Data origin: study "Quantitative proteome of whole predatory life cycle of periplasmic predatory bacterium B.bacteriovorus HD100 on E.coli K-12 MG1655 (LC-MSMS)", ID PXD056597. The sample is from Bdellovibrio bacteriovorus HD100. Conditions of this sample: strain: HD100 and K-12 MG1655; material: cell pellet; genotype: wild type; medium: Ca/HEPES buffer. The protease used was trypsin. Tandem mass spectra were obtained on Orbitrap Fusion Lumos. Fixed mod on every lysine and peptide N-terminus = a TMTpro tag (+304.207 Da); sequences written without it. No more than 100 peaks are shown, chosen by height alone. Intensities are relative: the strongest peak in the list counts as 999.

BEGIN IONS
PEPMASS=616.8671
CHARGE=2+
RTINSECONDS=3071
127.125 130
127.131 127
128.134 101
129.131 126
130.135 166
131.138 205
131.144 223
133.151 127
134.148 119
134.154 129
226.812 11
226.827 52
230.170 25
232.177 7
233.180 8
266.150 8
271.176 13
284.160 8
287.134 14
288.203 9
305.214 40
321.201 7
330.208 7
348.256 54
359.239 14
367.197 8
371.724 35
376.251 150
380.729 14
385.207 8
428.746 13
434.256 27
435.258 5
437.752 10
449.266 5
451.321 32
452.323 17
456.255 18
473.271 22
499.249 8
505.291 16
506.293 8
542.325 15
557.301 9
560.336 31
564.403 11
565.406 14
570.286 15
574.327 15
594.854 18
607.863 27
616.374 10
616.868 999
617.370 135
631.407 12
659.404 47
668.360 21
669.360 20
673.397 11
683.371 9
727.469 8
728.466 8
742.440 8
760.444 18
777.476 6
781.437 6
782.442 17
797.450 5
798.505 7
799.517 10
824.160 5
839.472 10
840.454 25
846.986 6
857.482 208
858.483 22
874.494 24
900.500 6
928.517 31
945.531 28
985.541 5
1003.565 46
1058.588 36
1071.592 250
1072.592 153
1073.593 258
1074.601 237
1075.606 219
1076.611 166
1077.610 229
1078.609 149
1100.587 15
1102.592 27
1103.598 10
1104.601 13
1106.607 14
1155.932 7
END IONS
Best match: APSVTNALR
Probability correct: 99%
Modifications: only the fixed ones; Elemental formula: C47[13C]7H94N14[15N]2O16; Calculated monoisotopic mass: 1231.7209 Da; Precursor error: -1.0 ppm; Backbone bonds with an ion: 6 of 8; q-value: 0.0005
Assignments: 288.20: y2, 359.24: y3, 574.33: y5, 673.40: y6, 857.48: y8, 376.25: b1, 560.34: b3, 659.40: b4, 760.44: b5, 874.49: b6, 945.53: b7, 271.18: y2-17, 456.26: y4-17, 557.30: y5-17, 839.47: y8-18, 840.45: y8-17, 542.33: b3-18, 742.44: b5-18, 348.26: a1, 631.41: a4, 607.86: parent-18^2+, 616.87: parent^2+, 266.15: int PSV-18, 284.16: int PSV, 287.13: int TNA, 385.21: int PSVT, 499.25: int PSVTN, 570.29: int PSVTNA, 305.21: whole tag, 127.13: reporter, 127.13: reporter, 128.13: reporter, 129.13: reporter, 130.14: reporter, 131.14: reporter, 131.14: reporter, 133.15: reporter, 134.15: reporter, 134.15: reporter, 617.37: parent^2+ isotope, 858.48: y8 isotope